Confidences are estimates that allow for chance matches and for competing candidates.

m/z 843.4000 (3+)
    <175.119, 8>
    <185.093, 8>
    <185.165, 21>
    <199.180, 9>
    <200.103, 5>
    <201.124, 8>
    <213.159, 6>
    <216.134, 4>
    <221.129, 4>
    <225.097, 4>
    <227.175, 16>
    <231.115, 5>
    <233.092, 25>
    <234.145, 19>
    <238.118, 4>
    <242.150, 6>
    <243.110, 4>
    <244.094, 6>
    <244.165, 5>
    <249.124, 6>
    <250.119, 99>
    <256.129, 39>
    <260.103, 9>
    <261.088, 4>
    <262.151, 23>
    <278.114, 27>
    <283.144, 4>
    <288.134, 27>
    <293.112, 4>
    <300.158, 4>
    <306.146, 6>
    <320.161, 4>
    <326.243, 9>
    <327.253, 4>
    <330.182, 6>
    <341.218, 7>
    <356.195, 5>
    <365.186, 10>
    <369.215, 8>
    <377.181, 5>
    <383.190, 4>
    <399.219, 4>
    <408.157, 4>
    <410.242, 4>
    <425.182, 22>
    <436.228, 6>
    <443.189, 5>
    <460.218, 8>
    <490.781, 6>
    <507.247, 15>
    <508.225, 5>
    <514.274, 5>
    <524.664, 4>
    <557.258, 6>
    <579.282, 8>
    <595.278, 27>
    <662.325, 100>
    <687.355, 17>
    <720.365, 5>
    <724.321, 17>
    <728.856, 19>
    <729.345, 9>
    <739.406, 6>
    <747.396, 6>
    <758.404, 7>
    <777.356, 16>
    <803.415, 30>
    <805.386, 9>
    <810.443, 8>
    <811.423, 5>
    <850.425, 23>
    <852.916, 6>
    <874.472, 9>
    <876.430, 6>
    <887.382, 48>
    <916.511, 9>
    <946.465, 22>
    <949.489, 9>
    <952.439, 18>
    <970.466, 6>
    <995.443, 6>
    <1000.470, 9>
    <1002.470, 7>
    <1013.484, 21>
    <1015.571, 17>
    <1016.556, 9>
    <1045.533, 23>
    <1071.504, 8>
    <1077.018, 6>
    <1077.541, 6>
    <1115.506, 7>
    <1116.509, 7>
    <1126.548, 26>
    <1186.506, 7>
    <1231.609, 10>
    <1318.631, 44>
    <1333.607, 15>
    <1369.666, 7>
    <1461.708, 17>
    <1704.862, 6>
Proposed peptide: NYFTVAQNEKFDAIYETEMSK (very high, 99%)
Modified residues: none | Calculated monoisotopic mass: 2527.1577 Da | Precursor mass error: +8.1 ppm | Matched intensity: 31% | Protein match: Sulfotransferase 1B1 (SULT1B1, O43704) | Position in protein: 267-287 | Taxon: Homo sapiens
Fragment ions: 216.134 (y2-H2O) | 234.145 (y2) | 250.119 (a2) | 260.103 (b2-H2O) | 261.088 (b2-NH3) | 278.114 (b2) | 300.158 (int. DAI) | 365.186 (y3) | 408.157 (b3-NH3) | 425.182 (b3) | 443.189 (int. AQNE) | 507.247 (int. IYET) | 508.225 (b4-H2O) | 595.278 (y5) | 724.321 (y6) | 729.345 (b12 2+) | 887.382 (y7) | 952.439 (y16 2+) | 1000.470 (y8) | 1071.504 (y9) | 1333.607 (y11) | 1461.708 (y12)

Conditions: organism=Homo sapiens. Recorded for this sample: material: colon mucosa biopsy (sigmoid); clinical group: healthy control; method: nanoLC C18, Q Exactive Plus, positive DDA, label-free. Digestion was done with trypsin. Fragmentation type: HCD.